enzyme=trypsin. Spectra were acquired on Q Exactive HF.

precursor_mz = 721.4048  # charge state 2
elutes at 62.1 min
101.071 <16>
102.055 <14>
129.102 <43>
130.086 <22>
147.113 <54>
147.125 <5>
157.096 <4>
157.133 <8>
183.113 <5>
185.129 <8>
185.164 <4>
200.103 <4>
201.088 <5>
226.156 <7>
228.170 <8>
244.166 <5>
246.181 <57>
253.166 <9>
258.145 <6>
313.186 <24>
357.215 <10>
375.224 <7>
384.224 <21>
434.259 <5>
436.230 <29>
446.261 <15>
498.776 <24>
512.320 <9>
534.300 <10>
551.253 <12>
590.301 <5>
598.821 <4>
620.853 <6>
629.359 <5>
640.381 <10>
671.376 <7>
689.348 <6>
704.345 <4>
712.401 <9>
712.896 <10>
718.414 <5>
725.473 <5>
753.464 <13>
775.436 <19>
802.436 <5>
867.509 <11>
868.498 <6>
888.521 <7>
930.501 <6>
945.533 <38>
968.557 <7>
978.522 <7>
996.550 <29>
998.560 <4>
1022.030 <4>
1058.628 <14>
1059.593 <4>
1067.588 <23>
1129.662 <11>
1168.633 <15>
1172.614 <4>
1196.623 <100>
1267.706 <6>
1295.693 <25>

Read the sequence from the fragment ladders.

Given a precursor m/z of 721.4048 and a charge of 2+, the neutral mass equals 1440.795 Da.

y series read C-terminus first; origin at water plus a proton (19.018):
y1 147.113: +128.095 = K
y2 246.181: +99.068 = V
y3 375.224: +129.043 = E
y4 446.261: +71.037 = A
y6 689.348: +243.087 = a gap consistent with D + Q, or E + N, or G + W
y7 802.436: +113.088 = L/I
y8 930.501: +128.065 = Q
y10 1172.614: +242.113 = a gap consistent with E + L/I, or N + Q
Difference between MH+ and the last y ion: 269.19 = a gap consistent with L/I + R

Beginning at a proton (1.007), read the b ions from the N-terminus:
b 512.320: +511.313 = an unread stretch
b 640.381: +128.061 = Q
b 753.464: +113.083 = L/I
b 867.509: +114.045 = N
b 996.550: +129.041 = E
b 1067.588: +71.038 = A
b 1196.623: +129.035 = E
b 1295.693: +99.070 = V
From the final b ion to the full peptide (MH+, water subtracted): 128.10 = K

Reading, N- to C-terminus: [gap 269.19][gap 242.113]QLNEAEVK (unresolved stretches are given as masses). L = Leu or Ile.

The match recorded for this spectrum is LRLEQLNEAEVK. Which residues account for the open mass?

Gap 269.19 -> LR (269.185)
Gap 242.113 -> LE (242.127)
The whole peptide comes to 1440.794 Da, against 1440.795 measured.

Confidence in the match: firm
Fragment annotation: 101.071 immonium Q, 102.055 immonium E, 129.102 y1-H2O, 130.086 y1-NH3, 147.113 y1, 201.088 internal EA, 228.170 y2-H2O, 246.181 y2, 253.166 b2-NH3, 357.215 y3-H2O, 375.224 y3, 434.259 b7^2, 446.261 y4, 498.776 b8^2, 512.320 b4, 534.300 b9^2, 590.301 b10-NH3^2, 598.821 b10^2, 640.381 b5, 689.348 y6, 712.401 precursor-H2O^2, 712.896 precursor-NH3^2, 725.473 a6, 753.464 b6, 802.436 y7, 867.509 b7, 930.501 y8, 968.557 a8, 978.522 b8-H2O, 996.550 b8, 1067.588 b9, 1168.633 a10, 1172.614 y10, 1196.623 b10, 1267.706 a11, 1295.693 b11
Apparently also in the isolation window: ALQALGLGSDKIQK (2+, m/z 721.42): 185.129 b2, 313.186 b3, 384.224 b4, 718.414 y6, 775.436 y7, 888.521 y8, 945.533 y9, 1058.628 y10, 1129.662 y11